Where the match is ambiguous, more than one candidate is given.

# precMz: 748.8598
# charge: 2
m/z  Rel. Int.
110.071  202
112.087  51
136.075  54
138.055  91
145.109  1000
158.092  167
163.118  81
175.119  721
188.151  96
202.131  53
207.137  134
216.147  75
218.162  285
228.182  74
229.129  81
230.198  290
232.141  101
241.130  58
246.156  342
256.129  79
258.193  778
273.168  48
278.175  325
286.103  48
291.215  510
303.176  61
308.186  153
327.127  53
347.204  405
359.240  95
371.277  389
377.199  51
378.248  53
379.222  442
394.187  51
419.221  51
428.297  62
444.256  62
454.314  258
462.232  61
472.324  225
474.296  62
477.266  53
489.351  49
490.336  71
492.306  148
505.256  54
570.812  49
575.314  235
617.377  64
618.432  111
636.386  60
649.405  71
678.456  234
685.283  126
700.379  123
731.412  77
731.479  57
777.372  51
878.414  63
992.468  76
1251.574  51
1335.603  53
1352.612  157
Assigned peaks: 175.12 = y1 +R; 347.20 = y3 +TA; 462.23 = y4 +D; 575.31 = y5 +L; 777.37 = y7 +SD; 878.41 = y8 +T; 992.47 = y9 +N; 246.16 = b1 +(+144.10)-T; 377.20 = b2 +M; 505.26 = b3 +Q; 1251.57 = b10; 158.09 = y1-NH3; 229.13 = y2-NH3; 218.16 = a1; 477.27 = a3; 112.09 = imm. R-NH3; 145.11 = whole tag
Candidates, best first:
1. (+144.10)-TMQNTSDLDTAR (confidence 99%)
Mods: an iTRAQ 4-plex tag on the N-terminus
Elemental formula: C56[13C]3H101N18[15N]O24S
Error: -0.5 ppm
Share of listed intensity explained: 36%
Bond coverage: 10 of 11
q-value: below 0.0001
Protein: Junction plakoglobin (Jup, Q02257)
Position in protein: 192-203
Organism: Mus musculus
Residues whose order the peaks leave open: S6-D7

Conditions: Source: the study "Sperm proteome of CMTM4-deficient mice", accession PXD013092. Taxon: Mus musculus. Proteins were cut into peptides with trypsin. These spectra were measured on Q Exactive.